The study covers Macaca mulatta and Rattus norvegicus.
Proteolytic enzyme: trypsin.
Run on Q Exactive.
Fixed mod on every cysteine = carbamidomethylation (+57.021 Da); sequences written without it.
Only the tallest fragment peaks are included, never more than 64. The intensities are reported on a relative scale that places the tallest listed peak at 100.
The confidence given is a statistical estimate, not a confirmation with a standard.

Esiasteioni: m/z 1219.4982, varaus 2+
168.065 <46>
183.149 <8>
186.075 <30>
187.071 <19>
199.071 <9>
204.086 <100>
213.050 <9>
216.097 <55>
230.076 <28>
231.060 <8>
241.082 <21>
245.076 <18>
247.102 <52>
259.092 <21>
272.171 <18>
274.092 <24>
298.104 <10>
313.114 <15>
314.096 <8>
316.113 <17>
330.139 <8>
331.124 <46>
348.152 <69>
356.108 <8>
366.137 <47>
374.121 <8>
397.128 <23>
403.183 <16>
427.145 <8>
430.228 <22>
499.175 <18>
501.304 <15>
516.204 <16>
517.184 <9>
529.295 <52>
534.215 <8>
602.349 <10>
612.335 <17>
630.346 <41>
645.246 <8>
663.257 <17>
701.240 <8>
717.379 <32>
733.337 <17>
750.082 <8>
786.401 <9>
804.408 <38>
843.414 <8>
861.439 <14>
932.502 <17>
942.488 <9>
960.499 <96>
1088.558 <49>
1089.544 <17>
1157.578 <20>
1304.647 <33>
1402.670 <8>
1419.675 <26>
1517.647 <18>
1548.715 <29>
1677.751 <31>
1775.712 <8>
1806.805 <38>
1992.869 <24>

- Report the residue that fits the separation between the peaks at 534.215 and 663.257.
  The gap equals 129.042 and corresponds to glutamate (E), which has a residue mass of 129.043.

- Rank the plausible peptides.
  KVSDVTSSGVQS[Phospho]FDEEEGETNN [confident]

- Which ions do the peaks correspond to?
  internal EG	187.071
internal TN	216.097
y2-NH3+	230.076
internal EE-H2O	241.082
internal DE	245.076
y2+	247.102
internal EE	259.092
internal EEG-H2O	298.104
internal EEG	316.113
y3-H2O+	330.139
y3-NH3+	331.124
y3+	348.152
internal DEE-H2O	356.108
internal DEE	374.121
internal SDVT	403.183
b4+	430.228
a5+	501.304
y5-H2O+	516.204
y5-NH3+	517.184
b5+	529.295
y5+	534.215
a6+	602.349
b6-H2O+	612.335
b6+	630.346
y6-H2O+	645.246
y6+	663.257
b7+	717.379
b8-H2O+	786.401
b8+	804.408
b9-H2O+	843.414
b9+	861.439
a10+	932.502
b10-H2O+	942.488
b10+	960.499
b11+	1088.558
b12-H3PO4+	1157.578
b13-H3PO4+	1304.647
b14-H3PO4+	1419.675
b14+	1517.647
b15-H3PO4+	1548.715
b16-H3PO4+	1677.751
b17-H3PO4+	1806.805
b19-H3PO4+	1992.869